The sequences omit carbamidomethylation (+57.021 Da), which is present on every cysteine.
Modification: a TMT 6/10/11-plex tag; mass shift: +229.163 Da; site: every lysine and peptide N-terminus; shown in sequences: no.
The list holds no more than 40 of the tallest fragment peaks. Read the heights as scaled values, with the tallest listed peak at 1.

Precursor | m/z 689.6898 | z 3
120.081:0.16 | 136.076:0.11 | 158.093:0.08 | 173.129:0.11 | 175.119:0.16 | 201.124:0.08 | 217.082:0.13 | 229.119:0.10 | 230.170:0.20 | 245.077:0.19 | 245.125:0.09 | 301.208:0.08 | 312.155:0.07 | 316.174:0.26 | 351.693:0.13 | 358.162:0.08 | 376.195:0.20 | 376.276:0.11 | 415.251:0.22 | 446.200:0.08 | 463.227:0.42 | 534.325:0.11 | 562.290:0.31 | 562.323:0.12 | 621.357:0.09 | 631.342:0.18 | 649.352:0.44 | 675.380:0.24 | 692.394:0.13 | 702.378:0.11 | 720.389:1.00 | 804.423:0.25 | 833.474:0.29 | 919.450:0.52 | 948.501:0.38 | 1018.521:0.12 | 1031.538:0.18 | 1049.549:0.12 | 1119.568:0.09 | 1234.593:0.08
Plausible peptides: {"ANFSALDTVDELVSGGSR": 0.99}
PTMs: only the fixed ones
Formula: C85[13C]4H144N23[15N]O32
Calculated monoisotopic mass: 2066.0483 Da
Bonds covered: 15 of 17
Residues whose order the peaks leave open: G15-S17
Marked peaks: 120.081 immonium F, 158.093 y1-NH3, 173.129 internal TV-CO, 175.119 y1, 201.124 internal TV, 217.082 internal DT, 229.119 internal LD, 230.170 whole tag, 245.077 internal DE, 245.125 y2-NH3, 301.208 b1, 358.162 internal DEL, 376.195 y4, 415.251 b2, 446.200 y5-NH3, 463.227 y5, 534.325 a3, 562.290 y6, 562.323 b3, 621.357 a4, 631.342 b4-H2O, 649.352 b4, 675.380 y7, 692.394 a5, 702.378 b5-H2O, 720.389 b5, 804.423 y8, 833.474 b6, 919.450 y9, 948.501 b7, 1018.521 y10, 1031.538 b8-H2O, 1049.549 b8, 1119.568 y11, 1234.593 y12

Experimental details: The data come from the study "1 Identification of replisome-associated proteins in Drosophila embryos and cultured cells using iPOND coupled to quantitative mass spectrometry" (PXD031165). The sample originates from Drosophila melanogaster. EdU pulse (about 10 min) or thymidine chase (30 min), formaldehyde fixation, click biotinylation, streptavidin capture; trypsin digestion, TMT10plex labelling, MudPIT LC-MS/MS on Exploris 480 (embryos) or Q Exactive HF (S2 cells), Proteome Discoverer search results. Sample details: extract: iPOND streptavidin pull-down of EdU-labelled nascent chromatin; multiplexed conditions: EdU pulse and thymidine chase replicates. Enzyme used for proteolysis: trypsin. Note that fragmentation was by HCD.